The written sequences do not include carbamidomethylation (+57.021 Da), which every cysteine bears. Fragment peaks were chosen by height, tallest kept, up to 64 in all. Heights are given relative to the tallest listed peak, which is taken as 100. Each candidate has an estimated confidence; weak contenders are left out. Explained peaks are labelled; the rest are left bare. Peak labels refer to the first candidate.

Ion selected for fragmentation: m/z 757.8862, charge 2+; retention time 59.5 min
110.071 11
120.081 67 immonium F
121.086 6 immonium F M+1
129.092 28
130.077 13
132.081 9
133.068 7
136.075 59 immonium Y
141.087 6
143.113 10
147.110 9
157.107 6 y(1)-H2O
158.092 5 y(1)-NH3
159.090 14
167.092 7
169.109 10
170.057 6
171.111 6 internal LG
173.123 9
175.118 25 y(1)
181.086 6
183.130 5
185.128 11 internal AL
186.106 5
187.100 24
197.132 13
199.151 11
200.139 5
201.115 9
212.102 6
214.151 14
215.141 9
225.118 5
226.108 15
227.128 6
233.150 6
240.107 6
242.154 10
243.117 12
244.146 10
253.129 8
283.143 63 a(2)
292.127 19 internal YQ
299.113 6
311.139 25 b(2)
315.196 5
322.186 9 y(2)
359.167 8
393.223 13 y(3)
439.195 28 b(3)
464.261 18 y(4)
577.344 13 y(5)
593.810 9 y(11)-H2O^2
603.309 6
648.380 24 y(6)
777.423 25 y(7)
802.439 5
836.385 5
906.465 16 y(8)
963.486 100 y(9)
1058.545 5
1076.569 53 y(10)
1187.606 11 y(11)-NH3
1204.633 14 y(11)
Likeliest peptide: FYQLGEEALAAFR
Confidence: 0.99
Lower-ranked matches: none in contention
Theoretical neutral mass: 1513.7565 Da
Mass error: +0.9 ppm
Backbone bonds with an ion: 11 of 12
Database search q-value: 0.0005
Source protein: Potassium voltage-gated channel subfamily A member 6 (Kcna6, Q61923)
Stretches of unproven order: F1-Y2

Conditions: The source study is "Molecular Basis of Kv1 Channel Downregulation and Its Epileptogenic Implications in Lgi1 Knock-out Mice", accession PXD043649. The sample analysed here came from Mus musculus. The sample: extract: anti-Kv1.2 immunoprecipitate (CHAPS-solubilised). Protease: trypsin. Acquired on Q Exactive.